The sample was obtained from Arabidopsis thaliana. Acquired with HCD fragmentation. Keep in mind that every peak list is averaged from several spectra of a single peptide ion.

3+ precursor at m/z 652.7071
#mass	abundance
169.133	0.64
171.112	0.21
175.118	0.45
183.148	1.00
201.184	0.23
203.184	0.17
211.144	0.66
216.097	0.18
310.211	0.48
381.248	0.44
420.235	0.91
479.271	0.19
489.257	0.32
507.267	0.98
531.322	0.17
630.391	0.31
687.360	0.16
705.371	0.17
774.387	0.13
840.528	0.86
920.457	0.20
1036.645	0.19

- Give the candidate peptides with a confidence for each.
  [iTRAQ8plex]-DSPTSQPVPIVALATR (99%)

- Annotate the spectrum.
  183.15 internal-PI-CO, 507.27 b2, 420.24 b1, 840.53 y8, 211.14 internal-PI, 310.21 internal-VPI, 175.12 y1, 381.25 internal-PIVA, 489.26 b2-H2O, 630.39 y6, 171.11 internal-VA, 920.46 b6, 479.27 a2, 1036.65 y10, 216.10 internal-SQ, 705.37 b4, 531.32 y5, 687.36 b4-H2O, 774.39 b5-H2O

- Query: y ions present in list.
  y1, y5, y6, y8 and y10.

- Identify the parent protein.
  Polyadenylate-binding protein 8 (PAB8, Q9FXA2), residues 565 to 580.